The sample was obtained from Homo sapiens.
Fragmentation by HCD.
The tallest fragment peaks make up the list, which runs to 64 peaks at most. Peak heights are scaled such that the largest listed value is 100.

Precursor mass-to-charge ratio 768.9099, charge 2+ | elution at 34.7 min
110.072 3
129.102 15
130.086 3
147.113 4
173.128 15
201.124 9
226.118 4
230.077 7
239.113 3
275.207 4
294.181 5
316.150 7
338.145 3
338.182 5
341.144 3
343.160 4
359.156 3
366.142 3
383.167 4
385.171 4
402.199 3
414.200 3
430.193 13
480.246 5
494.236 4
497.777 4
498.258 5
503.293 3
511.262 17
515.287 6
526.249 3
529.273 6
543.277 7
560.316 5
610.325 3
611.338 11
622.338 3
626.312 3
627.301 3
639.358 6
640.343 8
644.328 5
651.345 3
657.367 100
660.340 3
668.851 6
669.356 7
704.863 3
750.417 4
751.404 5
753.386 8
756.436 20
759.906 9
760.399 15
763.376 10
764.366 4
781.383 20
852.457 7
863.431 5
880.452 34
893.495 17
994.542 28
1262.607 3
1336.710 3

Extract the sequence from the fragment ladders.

The precursor ion (m/z 768.9099, charge 2+) has a neutral mass of 1535.805 Da.

y ions in order from the C-terminus, measured from water plus a proton (19.018):
y1 147.113: +128.095 = K
y2 275.207: +128.094 = K
y ion 503.293: +228.086 = maybe M + P, or N + N; order not shown
y ion 560.316: +57.023 = G
y ion 657.367: +97.051 = P
y ion 756.436: +99.069 = V
y ion 893.495: +137.059 = H
y ion 994.542: +101.047 = T
Remaining mass between the last y ion and MH+: 542.27 = unidentified residues

b ions read from the N-terminal end; the starting point is a proton (1.007):
b2 201.124: +200.117 = maybe L/I + S, or T + V; order not shown
b3 316.150: +115.026 = D
b4 430.193: +114.043 = N
b5 543.277: +113.084 = L/I
b6 644.328: +101.051 = T
b7 781.383: +137.055 = H
b8 880.452: +99.069 = V
b ion 1262.607: +382.155 = unidentified residues
Subtract the last b ion from the whole peptide (MH+, less water): 256.19 = possibly K + K

That gives {200.117}DNLTHVPG{228.086}KK; these steps do not settle the rest. Leu and Ile weigh the same, so both are written L.

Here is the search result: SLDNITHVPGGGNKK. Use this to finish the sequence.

SL weighs 200.116, for the gap of 200.117.
GGN weighs 228.086, for the gap of 228.086.
Whole peptide: calculated 1535.806 Da, measured 1535.805.

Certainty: 99%
Marked peaks: 657.367 [y7]; 880.452 [b8]; 994.542 [y10]; 781.383 [b7]; 756.436 [y8]; 511.262 [PGGGNK internal]; 893.495 [y9]; 173.128 [a2]; 129.102 [y1-H2O]; 760.399 [precursor-NH3(2+)]; 430.193 [b4]; 611.338 [y12(2+)]; 763.376 [b7-H2O]; 759.906 [precursor-H2O(2+)]; 201.124 [b2]; 640.343 [y7-NH3]; 753.386 [a7]; 543.277 [b5]; 669.356 [y13(2+) M+1]; 852.457 [a8]; 316.150 [b3]; 230.077 [DN internal]; 668.851 [y13(2+)]; 480.246 [b9-H2O(2+)]; 560.316 [y6]; 863.431 [b8-NH3]; 338.182 [THV internal]; 644.328 [b6]; 497.777 [y10(2+)]; 343.160 [LDN internal]; 275.207 [y2]; 147.113 [y1]; 383.167 [PGGGN internal]; 627.301 [b6-NH3]; 503.293 [y5]; 660.340 [y13-NH3(2+)]; 626.312 [b6-H2O]; 1262.607 [b13]; 130.086 [y1-NH3]; 526.249 [b5-NH3]; 239.113 [TH internal]; 110.072 [immonium H]; 402.199 [a4]